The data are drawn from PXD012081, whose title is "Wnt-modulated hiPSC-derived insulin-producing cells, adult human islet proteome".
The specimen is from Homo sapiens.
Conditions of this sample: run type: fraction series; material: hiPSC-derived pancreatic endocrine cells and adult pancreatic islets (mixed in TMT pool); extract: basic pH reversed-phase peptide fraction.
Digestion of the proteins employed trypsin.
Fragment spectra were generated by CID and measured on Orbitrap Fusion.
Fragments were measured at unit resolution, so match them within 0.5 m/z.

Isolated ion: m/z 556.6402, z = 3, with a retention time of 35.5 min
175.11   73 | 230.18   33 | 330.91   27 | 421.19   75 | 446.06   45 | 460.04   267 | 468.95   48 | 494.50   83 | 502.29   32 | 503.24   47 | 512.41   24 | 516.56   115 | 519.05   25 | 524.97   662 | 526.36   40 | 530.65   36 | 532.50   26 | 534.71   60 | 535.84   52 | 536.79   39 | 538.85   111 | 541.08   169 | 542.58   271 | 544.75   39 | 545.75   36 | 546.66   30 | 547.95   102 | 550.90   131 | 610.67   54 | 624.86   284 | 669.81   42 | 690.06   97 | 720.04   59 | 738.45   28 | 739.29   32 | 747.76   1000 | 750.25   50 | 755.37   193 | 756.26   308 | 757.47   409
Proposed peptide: (tmt)-TK(tmt)TEISEMN(deam)R - 0.95
Formula: C64[13C]8H124N16[15N]2O24S | Calculated monoisotopic mass: 1666.8966 Da | Precursor error: +1.3 ppm | Matched intensity: 37% | Bond coverage: 5 of 9 | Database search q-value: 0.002 | Order not shown by the fragments: T1-E4, S6-E7
Ions assigned:
175.11 → y1
421.19 → y3
460.04 → b4 2+
516.56 → b5 2+
624.86 → b7 2+
690.06 → b8 2+
747.76 → b9 2+
750.25 → y6